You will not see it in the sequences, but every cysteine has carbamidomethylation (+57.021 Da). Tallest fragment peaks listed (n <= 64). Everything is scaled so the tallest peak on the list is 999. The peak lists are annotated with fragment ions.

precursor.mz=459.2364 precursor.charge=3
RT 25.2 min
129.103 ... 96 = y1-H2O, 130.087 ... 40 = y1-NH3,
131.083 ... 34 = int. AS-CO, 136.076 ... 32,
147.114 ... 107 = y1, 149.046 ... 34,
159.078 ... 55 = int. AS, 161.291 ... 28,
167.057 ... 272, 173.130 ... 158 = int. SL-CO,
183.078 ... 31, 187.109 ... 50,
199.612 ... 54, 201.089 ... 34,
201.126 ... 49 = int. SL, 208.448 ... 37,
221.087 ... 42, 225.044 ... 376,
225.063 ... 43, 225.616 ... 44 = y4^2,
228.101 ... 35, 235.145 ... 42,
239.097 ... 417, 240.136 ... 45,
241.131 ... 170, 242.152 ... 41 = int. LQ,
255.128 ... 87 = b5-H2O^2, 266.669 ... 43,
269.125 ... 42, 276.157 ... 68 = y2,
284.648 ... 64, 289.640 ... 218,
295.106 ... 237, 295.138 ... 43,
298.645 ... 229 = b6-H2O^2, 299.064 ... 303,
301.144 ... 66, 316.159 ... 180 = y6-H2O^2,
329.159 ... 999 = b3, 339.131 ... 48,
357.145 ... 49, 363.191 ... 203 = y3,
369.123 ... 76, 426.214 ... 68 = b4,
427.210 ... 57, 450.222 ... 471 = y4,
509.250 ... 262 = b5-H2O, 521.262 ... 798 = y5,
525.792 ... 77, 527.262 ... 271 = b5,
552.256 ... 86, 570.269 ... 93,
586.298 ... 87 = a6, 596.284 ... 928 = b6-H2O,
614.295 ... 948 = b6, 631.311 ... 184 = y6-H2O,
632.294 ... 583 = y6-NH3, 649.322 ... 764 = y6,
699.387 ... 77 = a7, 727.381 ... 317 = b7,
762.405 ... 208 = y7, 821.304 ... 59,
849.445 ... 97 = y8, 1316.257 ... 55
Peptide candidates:
#1 RGDPTSLQASSEK | very strong
Modified residues: none | Formula: C55H94N18O23 | Cleavages seen: 10 of 12 | Protein: Myocyte-specific enhancer factor 2B (MEF2B, Q02080)

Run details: Sample from Homo sapiens. Spectra were acquired by HCD fragmentation.